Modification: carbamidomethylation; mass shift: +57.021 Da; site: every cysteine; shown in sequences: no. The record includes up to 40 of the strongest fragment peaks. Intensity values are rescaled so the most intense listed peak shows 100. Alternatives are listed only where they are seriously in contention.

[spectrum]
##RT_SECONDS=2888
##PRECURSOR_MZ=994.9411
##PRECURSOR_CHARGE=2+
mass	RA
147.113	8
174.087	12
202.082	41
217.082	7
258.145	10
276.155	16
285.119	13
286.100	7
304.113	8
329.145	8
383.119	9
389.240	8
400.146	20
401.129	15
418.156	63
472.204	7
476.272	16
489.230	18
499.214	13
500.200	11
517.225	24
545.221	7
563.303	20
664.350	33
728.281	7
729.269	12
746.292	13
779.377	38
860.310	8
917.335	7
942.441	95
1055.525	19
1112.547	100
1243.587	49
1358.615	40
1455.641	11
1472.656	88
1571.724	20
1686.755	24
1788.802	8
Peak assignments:
  147.113 y1
  276.155 y2
  389.240 y3
  476.272 y4
  563.303 y5
  664.350 y6
  779.377 y7
  942.441 y8
  1055.525 y9
  1112.547 y10
  1243.587 y11
  1358.615 y12
  1472.656 y13
  1571.724 y14
  1686.755 y15
  202.082 b2
  418.156 b4
  517.225 b5
  746.292 b7
  258.145 y2-H2O
  1455.641 y13-NH3
  285.119 b3-H2O
  286.100 b3-NH3
  400.146 b4-H2O
  401.129 b4-NH3
  499.214 b5-H2O
  500.200 b5-NH3
  728.281 b7-H2O
  729.269 b7-NH3
  860.310 b8-NH3
  917.335 b9-NH3
  174.087 a2
  489.230 a5
  217.082 int TD
  304.113 int STD
  329.145 int DVN
Candidate: NSTDVNDMGIYDTSSIEK (0.99)
Modified residues: none
Molecular formula: C81H129N21O35S
Monoisotopic mass: 1987.8681 Da
Intensity explained: 97%
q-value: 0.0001
Species: Synechocystis sp.
Neutral mass: 1987.868 Da

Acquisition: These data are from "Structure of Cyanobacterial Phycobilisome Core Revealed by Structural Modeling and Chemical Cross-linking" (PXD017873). The sample was prepared from Synechocystis sp. PCC 6803 substr. GT-S. Sample conditions: treatment: BS3 chemical cross-linking. Digestion of the proteins employed trypsin. Recorded on Q Exactive HF.